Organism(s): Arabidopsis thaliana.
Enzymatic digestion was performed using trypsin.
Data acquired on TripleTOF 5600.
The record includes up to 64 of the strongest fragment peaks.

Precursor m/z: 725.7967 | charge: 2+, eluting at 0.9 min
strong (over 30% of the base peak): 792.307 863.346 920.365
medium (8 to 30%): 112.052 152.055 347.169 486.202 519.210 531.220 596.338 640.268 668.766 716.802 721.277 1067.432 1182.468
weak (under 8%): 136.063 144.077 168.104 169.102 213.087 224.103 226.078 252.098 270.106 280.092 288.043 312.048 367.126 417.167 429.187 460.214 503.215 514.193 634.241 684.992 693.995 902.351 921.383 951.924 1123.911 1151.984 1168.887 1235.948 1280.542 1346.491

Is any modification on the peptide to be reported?
The answer is no.

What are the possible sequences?
NGPDFGAASDGDGDR
Probability correct: 0.99

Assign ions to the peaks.
y10+: 920.365
y8+: 792.307
y9+: 863.346
y5+: 519.210
y11+: 1067.432
y13++: 640.268
y12+: 1182.468
y3+: 347.169
y7+: 721.277
b5+: 531.220
p-H2O++: 716.802
y14++: 668.766
b3-NH3+: 252.098
b5-NH3+: 514.193
b4-NH3+: 367.126
y6+: 634.241
internal-PD: 213.087
internal-GPD: 270.106
y10-H2O+: 902.351
a2+: 144.077

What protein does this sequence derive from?
Phosphoglucomutase, chloroplastic (PGMP, Q9SCY0), residues 337 to 351 (not unique: other genes encoding it, 1).

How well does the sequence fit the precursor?
Against the calculated m/z of 725.7951, the error is +2.2 ppm.

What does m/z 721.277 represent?
The identity of the m/z 721.277 peak is y7+: the last 7 residues (SDGDGDR), charge 1+.

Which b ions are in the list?
b5.